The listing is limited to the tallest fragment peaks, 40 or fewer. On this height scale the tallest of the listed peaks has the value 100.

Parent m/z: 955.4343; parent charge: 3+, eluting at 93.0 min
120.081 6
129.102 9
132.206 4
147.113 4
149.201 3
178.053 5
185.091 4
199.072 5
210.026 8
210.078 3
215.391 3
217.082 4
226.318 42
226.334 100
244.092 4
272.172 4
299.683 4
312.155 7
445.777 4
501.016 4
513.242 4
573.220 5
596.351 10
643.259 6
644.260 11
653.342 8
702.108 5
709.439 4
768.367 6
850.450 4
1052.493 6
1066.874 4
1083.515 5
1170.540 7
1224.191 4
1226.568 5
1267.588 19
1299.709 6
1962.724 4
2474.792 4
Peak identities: 120.08 [imm F], 199.07 [b2-H2O+], 217.08 [b2+], 272.17 [y2+], 643.26 [b7+], 653.34 [y5+], 768.37 [y6+], 1083.52 [y9+], 1170.54 [y10+], 1226.57 [b11+], 1267.59 [y11+]
Best candidate: ESAGNSPWHLFQNEPSSDLDFFSPR (high, 90%)
Mods: none; Monoisotopic mass: 2863.2838 Da; Taxon: Rattus norvegicus; Residues whose order the peaks leave open: E1-S2, A3-P7, W8-F11, Q12-E14, S17-L19, F21-S23, P24-R25

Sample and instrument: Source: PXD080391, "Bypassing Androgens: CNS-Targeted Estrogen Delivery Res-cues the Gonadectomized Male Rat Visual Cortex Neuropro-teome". Sample organism: Rattus norvegicus. Sample details: strain: Brown Norway; material: visual cortex. Proteins were subjected to digestion with trypsin. For these measurements the instrument was Orbitrap Exploris 480.